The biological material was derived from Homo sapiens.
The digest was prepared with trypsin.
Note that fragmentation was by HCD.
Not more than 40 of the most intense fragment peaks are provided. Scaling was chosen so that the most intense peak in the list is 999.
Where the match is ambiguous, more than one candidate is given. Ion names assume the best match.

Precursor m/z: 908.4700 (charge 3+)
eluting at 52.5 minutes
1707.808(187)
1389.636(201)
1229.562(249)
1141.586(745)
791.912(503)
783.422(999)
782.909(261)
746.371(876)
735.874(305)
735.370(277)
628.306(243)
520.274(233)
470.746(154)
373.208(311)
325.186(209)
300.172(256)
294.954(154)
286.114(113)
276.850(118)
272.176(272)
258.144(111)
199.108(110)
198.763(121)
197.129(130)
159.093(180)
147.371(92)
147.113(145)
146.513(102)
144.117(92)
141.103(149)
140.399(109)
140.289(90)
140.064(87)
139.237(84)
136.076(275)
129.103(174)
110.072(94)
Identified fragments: [(746.37, "y6+"), (1141.59, "b10+"), (791.91, "y13++"), (373.21, "y3+"), (735.87, "y12++ iso1"), (735.37, "y12++"), (136.08, "imm(Y)"), (272.18, "a2+"), (782.91, "y13-H2O++"), (300.17, "b2+"), (628.31, "y10-H2O++"), (520.27, "y4+"), (325.19, "int. PVQ"), (159.09, "imm(W)"), (129.10, "y1-H2O+"), (147.11, "y1+"), (197.13, "int. PV"), (258.14, "y2-H2O+"), (110.07, "imm(H)")]
Leading candidate: LWEAGKLDLDIPVQHYVPEFPEK
Estimated probability: 0.90
PTMs: none | Molecular formula: C129H191N29O36 | Theoretical neutral mass: 2722.4007 Da | Intensity explained: 64% | Cleavages seen: 7 of 22 | From protein: Serine beta-lactamase-like protein LACTB, mitochondrial (LACTB, P83111) | Residues: 177-199